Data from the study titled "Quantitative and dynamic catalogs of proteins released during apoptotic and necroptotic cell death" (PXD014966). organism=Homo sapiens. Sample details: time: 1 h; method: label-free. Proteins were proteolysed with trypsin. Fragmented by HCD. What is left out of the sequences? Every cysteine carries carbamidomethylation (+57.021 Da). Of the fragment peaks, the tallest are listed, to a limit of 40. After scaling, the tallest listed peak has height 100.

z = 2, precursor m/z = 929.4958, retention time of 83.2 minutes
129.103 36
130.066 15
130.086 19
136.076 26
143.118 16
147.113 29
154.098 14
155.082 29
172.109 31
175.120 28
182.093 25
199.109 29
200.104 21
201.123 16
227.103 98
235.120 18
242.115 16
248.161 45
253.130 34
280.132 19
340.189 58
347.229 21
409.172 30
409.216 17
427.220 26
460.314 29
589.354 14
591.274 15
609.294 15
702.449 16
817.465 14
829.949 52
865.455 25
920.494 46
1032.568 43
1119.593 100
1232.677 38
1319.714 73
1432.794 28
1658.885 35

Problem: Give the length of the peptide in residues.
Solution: Residue count: 17.

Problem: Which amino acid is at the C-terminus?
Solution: Lysine (K).

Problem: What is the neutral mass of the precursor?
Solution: With 1.00728 as the proton mass, (m/z − 1.00728) × 2 = 1856.977 Da.

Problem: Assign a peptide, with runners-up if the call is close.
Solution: QAPELSLSSQDLELVTK - very high

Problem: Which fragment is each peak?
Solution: 147.113 [y1] | 248.161 [y2] | 347.229 [y3] | 460.314 [y4] | 589.354 [y5] | 702.449 [y6] | 817.465 [y7] | 1032.568 [y9] | 1119.593 [y10] | 1232.677 [y11] | 1319.714 [y12] | 1432.794 [y13] | 1658.885 [y15] | 829.949 [y15^2] | 200.104 [b2] | 129.103 [y1-H2O] | 130.086 [y1-NH3] | 182.093 [b2-H2O] | 280.132 [b3-NH3] | 409.172 [b4-NH3] | 609.294 [b6-NH3] | 172.109 [a2] | 920.494 [p-H2O^2] | 199.109 [internal-PE-CO] | 201.123 [internal-LS] | 227.103 [internal-PE] | 340.189 [internal-PEL] | 427.220 [internal-PELS]

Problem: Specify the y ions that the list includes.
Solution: y1, y2, y3, y4, y5, y6, y7, y9, y10, y11, y12, y13 and y15.